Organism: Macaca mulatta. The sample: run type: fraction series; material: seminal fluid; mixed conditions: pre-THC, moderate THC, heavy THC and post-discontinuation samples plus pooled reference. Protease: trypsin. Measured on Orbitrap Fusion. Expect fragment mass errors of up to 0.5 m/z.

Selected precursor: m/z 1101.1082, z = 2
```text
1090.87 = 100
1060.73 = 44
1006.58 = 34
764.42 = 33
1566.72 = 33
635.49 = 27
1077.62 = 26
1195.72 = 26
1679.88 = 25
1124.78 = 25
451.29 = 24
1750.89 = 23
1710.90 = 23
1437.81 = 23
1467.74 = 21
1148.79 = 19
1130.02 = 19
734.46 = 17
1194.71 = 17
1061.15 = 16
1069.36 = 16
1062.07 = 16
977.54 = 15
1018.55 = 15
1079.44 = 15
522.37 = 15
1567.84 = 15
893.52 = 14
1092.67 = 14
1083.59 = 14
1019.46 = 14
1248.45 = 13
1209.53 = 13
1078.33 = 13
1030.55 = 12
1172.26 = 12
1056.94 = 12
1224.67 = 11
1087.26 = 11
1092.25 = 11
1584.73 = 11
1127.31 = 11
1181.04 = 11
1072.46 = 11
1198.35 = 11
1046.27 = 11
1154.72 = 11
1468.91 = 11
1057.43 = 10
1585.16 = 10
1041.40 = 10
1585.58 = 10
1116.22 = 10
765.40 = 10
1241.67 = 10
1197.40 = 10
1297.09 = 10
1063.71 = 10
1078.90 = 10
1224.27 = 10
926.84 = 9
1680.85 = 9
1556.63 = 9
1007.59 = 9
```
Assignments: 451.29 y1, 522.37 y2, 635.49 y3, 734.46 y4, 764.42 b4, 765.40 b4 isotope, 893.52 b5, 977.54 y6, 1006.58 b6, 1007.59 b6 isotope, 1077.62 b7, 1092.25 prec-H2O++, 1124.78 y7, 1195.72 y8, 1224.67 b8, 1437.81 y10, 1467.74 b10, 1468.91 b10 isotope, 1566.72 b11, 1567.84 b11 isotope, 1679.88 b12, 1680.85 b12 isotope, 1710.90 y13, 1750.89 b13
Hits:
* [TMTpro]-WGTDELAFNEVLAK[TMTpro], probability 99%
Mods: a TMTpro tag on the N-terminus and a TMTpro tag on K14 | Theoretical neutral mass: 2200.2025 Da | Share of listed intensity explained: 44% | Measured neutral mass: 2200.202 Da